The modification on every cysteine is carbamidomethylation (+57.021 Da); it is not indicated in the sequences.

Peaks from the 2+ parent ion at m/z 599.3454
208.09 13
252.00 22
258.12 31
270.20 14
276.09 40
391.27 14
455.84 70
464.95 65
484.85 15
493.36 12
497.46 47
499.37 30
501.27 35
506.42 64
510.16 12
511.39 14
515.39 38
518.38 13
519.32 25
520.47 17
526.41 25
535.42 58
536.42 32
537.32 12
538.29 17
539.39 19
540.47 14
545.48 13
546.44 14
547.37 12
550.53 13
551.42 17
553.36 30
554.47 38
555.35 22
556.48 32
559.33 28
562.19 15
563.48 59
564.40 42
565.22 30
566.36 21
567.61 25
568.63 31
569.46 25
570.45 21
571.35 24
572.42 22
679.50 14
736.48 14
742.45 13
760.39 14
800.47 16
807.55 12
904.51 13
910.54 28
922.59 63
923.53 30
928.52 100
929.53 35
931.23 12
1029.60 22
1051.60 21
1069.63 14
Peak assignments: {"252.00": "b3-H2O", "270.20": "b3", "276.09": "y2", "391.27": "y3", "464.95": "y8 2+", "515.39": "y9 2+", "519.32": "y4", "551.42": "b6", "679.50": "b7", "742.45": "y6-H2O", "760.39": "y6", "807.55": "b8", "904.51": "b9-H2O", "910.54": "y8-H2O", "922.59": "b9", "923.53": "b9 iso1", "928.52": "y8", "929.53": "y8 iso1", "1029.60": "y9", "1051.60": "b10"}
Best hit: APTPALKKDEK (0.99)
Error: -0.2 ppm
Matched intensity: 35%
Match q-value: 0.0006
Neutral mass: 1196.676 Da

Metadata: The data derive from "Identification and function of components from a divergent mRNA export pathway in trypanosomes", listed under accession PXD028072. The sample under study is from Trypanosoma cruzi Dm28c. The sample: strain: Dm28c; genotype: wild type. The protein sample was treated with trypsin for digestion. Source instrument: LTQ Orbitrap XL ETD. Expect fragment mass errors of up to 0.5 m/z.